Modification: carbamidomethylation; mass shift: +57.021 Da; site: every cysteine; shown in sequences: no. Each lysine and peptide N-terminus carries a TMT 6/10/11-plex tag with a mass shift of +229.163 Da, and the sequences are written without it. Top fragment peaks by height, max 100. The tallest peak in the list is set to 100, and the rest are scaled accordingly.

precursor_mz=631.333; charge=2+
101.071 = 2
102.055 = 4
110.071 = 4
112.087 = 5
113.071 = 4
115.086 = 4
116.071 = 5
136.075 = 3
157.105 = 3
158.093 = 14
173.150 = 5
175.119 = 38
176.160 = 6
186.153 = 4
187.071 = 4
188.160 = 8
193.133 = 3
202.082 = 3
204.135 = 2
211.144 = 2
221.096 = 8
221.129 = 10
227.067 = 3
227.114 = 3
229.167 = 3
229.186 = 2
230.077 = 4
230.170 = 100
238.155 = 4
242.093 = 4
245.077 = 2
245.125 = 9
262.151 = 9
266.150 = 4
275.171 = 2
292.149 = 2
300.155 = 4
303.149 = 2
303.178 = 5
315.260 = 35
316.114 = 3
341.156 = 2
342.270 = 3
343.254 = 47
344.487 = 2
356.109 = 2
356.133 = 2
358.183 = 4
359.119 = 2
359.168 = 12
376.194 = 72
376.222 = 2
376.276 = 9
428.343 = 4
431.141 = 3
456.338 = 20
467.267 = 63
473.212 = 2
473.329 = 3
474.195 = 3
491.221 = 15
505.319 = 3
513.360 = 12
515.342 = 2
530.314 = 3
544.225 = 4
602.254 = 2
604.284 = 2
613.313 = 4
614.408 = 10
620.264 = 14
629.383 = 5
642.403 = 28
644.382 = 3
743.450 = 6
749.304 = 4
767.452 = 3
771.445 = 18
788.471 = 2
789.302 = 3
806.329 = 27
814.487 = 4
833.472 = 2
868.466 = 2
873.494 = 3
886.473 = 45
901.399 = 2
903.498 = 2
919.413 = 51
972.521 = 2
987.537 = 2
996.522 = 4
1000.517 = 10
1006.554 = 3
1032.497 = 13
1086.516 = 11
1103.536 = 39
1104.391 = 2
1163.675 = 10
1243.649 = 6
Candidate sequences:
#1 ILGEEDNSR (very strong, 99%)
Modified residues: only the fixed ones
Chemical formula: C49[13C]4H89N14[15N]O20
Calculated monoisotopic mass: 1260.6513 Da
Intensity explained: 67%
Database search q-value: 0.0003
Protein match: Serpin B8 (SERPINB8, P50452)
Observed mass: 1260.651 Da
Peak annotations:
102.06	E immonium
112.09	R-NH3 immonium
158.09	y1-NH3+
175.12	y1+
187.07	int. GE
202.08	int. NS
227.07	int. ED-H2O
230.08	int. DN
230.17	intact tag
245.08	int. ED
245.13	y2-NH3+
262.15	y2+
300.16	int. LGE
315.26	a1+
316.11	int. GEE
343.25	b1+
358.18	y3-H2O+
359.12	int. EDN
359.17	y3-NH3+
376.19	y3+
428.34	a2+
431.14	int. GEED
456.34	b2+
473.21	y4-H2O+
474.20	y4-NH3+
491.22	y4+
513.36	b3+
602.25	y5-H2O+
614.41	a4+
620.26	y5+
642.40	b4+
743.45	a5+
749.30	y6+
771.45	b5+
789.30	y7-NH3+
806.33	y7+
868.47	b6-H2O+
886.47	b6+
901.40	y8-H2O+
919.41	y8+
972.52	a7+
1000.52	b7+

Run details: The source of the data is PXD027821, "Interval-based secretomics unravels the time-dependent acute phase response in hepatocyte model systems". Source organism: Homo sapiens. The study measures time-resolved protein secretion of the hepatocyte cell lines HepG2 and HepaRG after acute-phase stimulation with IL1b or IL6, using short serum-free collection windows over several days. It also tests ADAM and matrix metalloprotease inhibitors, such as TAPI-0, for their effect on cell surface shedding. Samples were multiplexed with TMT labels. The protease here was trypsin. Spectra from Q Exactive.